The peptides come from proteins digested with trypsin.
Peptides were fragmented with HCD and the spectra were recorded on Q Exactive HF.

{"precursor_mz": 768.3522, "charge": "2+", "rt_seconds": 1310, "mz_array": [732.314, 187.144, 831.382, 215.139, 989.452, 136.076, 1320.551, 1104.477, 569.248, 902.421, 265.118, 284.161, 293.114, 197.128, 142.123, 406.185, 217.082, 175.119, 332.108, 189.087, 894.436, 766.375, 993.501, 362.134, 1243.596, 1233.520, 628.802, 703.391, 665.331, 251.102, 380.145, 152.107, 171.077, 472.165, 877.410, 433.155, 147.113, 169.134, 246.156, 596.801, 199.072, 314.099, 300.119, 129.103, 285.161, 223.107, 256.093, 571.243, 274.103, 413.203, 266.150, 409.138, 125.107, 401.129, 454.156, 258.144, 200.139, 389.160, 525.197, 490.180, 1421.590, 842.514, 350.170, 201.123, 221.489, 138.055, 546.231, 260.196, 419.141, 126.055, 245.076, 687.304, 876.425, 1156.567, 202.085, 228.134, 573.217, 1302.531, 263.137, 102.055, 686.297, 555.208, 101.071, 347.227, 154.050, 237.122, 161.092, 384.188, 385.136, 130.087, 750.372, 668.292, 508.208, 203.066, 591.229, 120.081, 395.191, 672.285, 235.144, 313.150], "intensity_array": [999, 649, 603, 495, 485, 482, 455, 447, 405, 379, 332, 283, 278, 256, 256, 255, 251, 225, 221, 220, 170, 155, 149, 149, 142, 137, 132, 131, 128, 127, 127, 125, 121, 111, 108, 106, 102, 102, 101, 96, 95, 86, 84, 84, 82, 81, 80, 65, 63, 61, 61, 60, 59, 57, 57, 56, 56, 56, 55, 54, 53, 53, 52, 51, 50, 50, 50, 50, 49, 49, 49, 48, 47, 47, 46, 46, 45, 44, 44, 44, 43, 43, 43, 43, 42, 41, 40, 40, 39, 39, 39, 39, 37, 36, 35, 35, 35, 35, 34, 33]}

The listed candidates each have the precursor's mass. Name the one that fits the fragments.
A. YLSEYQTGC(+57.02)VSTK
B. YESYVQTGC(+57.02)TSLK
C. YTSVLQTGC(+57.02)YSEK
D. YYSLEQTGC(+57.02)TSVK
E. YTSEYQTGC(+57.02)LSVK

The answer is YESYVQTGC(+57.02)TSLK, option B. Matches among the b and y ions: 1 for A, 11 for B, 2 for C, 1 for D and 2 for E.

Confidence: 0.90
Fragment matches: Q immonium (101.071) | E immonium (102.055) | y1-H2O (129.103) | y1-NH3 (130.087) | Y immonium (136.076) | y1 (147.113) | y2 (260.196) | a2 (265.118) | b2 (293.114) | y3 (347.227) | b3-H2O (362.134) | b3 (380.145) | b4-H2O (525.197) | y6 (665.331) | y7 (766.375) | y8-H2O (876.425) | y8-NH3 (877.410) | y8 (894.436) | y9 (993.501) | y10 (1156.567) | y11 (1243.596)